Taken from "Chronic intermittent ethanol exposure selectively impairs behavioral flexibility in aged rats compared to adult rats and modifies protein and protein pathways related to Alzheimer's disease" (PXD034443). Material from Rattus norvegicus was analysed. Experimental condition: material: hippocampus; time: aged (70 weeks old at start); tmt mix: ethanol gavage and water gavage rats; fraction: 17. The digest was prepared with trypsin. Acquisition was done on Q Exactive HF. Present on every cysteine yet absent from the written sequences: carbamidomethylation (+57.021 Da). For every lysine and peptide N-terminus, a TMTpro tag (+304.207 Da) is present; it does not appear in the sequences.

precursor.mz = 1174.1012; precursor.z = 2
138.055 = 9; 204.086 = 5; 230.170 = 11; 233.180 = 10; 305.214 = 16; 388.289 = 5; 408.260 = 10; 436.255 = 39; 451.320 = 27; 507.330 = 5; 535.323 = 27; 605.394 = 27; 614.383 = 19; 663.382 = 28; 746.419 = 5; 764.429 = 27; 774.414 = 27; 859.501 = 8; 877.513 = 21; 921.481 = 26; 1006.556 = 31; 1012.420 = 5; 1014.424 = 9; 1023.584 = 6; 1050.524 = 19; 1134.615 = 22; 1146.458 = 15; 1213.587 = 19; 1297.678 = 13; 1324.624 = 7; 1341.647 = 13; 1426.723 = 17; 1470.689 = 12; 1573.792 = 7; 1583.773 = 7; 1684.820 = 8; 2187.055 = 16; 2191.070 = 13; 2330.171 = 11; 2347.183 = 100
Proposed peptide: MVQTLEQYEFCYK (0.99)
Chemical formula: C94[13C]14H165N19[15N]4O30S2
Calculated monoisotopic mass: 2346.1885 Da
Matched intensity: 80%
Backbone bonds with an ion: 12 of 12
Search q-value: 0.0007
Cleavage: one end was not made by the enzyme
Order not shown by the fragments: none
Assignments: 451.320 = y1; 614.383 = y2; 774.414 = y3; 921.481 = y4; 1050.524 = y5; 1213.587 = y6; 1341.647 = y7; 1470.689 = y8; 1583.773 = y9; 1684.820 = y10; 436.255 = b1; 535.323 = b2; 663.382 = b3; 764.429 = b4; 877.513 = b5; 1006.556 = b6; 1134.615 = b7; 1297.678 = b8; 1426.723 = b9; 1573.792 = b10; 1324.624 = y7-NH3; 746.419 = b4-H2O; 859.501 = b5-H2O; 408.260 = a1; 507.330 = a2; 2347.183 = parent; 305.214 = cleaved tag